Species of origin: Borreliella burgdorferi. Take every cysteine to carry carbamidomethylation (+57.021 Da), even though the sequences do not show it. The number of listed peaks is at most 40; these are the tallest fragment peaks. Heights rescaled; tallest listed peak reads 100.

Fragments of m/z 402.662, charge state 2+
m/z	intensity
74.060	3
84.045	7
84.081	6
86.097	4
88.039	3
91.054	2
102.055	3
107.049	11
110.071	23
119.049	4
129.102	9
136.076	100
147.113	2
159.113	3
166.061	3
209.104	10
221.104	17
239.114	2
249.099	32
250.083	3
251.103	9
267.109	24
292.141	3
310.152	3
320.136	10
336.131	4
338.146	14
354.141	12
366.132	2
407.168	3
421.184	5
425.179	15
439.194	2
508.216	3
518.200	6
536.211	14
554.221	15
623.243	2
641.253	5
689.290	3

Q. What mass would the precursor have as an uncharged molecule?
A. 803.309 Da, i.e. (m/z − 1.00728) × 2.

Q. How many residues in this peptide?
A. It contains 7 residues.

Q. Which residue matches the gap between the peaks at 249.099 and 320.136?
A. The observed gap, 71.037, agrees with the residue mass of alanine (A), 71.037.

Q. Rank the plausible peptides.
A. [Glu->pyro-Glu]-EHATDYS
ID confidence: 99%

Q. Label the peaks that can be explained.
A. [(249.099, "b2+"), (320.136, "b3+"), (421.184, "b4+"), (536.211, "b5+"), (88.039, "y1-H2O+"), (251.103, "y2-H2O+"), (366.132, "y3-H2O+"), (338.146, "y6-H2O++"), (518.200, "b5-H2O+"), (84.045, "a1+"), (221.104, "a2+"), (292.141, "a3+"), (508.216, "a5+"), (209.104, "int(HA)"), (310.152, "int(HAT)"), (425.179, "int(HATD)"), (74.060, "imm T"), (102.055, "imm E"), (110.071, "imm H"), (136.076, "imm Y")]

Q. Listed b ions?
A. b2, b3, b4 and b5.

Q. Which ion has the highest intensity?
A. Peak m/z 136.076 -> imm Y: the immonium ion of tyrosine.